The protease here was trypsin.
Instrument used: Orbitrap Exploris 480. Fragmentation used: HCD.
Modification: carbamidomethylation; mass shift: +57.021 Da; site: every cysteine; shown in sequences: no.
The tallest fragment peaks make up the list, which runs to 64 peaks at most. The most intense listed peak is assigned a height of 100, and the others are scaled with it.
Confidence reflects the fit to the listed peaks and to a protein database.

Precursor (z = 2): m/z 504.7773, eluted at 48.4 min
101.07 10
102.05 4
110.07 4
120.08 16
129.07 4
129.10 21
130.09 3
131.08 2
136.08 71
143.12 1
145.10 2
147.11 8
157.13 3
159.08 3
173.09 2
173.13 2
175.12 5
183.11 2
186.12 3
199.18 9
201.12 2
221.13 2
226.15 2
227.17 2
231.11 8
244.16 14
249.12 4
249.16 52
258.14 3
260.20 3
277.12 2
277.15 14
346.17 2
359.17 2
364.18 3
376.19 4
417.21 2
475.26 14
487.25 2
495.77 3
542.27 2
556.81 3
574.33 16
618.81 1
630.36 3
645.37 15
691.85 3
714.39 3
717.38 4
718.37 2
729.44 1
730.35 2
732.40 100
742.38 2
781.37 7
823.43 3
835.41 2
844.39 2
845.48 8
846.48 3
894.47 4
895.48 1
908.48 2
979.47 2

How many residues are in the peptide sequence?
A total of 9 residues.

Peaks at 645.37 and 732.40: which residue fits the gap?
The gap is 87.03, which matches serine (S), residue mass 87.03.

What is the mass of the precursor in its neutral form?
1007.540 Da; that is (m/z − 1.00728) times 2.

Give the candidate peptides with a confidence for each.
YLSAVVNSR [secure, 99%]

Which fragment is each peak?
{"y1": 175.12, "y3": 376.19, "y4": 475.26, "y5": 574.33, "y6": 645.37, "y7": 732.40, "y8": 845.48, "b2": 277.15, "b3": 364.18, "y3-NH3": 359.17, "y7-H2O": 714.39, "b3-H2O": 346.17, "b4-H2O": 417.21, "a2": 249.16, "parent-H2O²⁺": 495.77, "int SA-CO": 131.08, "int SA": 159.08, "int LS-CO": 173.13, "int LS-H2O": 183.11, "int LS": 201.12, "int SAV": 258.14, "imm. Y": 136.08}

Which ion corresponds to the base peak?
It is y7 at m/z 732.40: the last 7 residues (SAVVNSR), charge 1+.